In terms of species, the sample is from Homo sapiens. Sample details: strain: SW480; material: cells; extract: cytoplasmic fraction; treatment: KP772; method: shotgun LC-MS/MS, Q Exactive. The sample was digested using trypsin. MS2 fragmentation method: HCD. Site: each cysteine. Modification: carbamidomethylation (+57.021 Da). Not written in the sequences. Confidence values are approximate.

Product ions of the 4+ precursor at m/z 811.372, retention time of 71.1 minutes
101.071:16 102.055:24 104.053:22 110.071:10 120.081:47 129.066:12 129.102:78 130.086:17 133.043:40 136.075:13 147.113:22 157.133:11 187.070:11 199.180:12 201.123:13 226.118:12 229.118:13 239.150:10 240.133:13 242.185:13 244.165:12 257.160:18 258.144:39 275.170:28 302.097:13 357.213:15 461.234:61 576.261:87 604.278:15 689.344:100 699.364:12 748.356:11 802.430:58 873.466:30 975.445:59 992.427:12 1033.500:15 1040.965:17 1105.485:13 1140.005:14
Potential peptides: {"IKDINDQMDESFRELDMECALLDGEQK": "near certain, 99%"}
Elemental formula: C134H216N36O51S3 | Theoretical neutral mass: 3241.4577 Da | Explained intensity: 85% | Cleavages seen: 13 of 26 | Order not shown by the fragments: I1-K2, I4-D6, Q7-D16, G24-E25
Peak annotations: imm Q (101.07), imm E (102.06), imm M (104.05), imm F (120.08), y1-H2O (129.10), y1-NH3 (130.09), imm C(cam) (133.04), y1 (147.11), internal GE (187.07), internal DI-CO (201.12), internal DI (229.12), b2 (242.19), y2-H2O (257.16), y2-NH3 (258.14), y2 (275.17), internal DGE (302.10), b3 (357.21), y4 (461.23), y5 (576.26), y6 (689.34), b6 (699.36), y7 (802.43), y8 (873.47), b16++ (975.45), y9 (1033.50), b17++ (1040.97), b18++ (1105.49)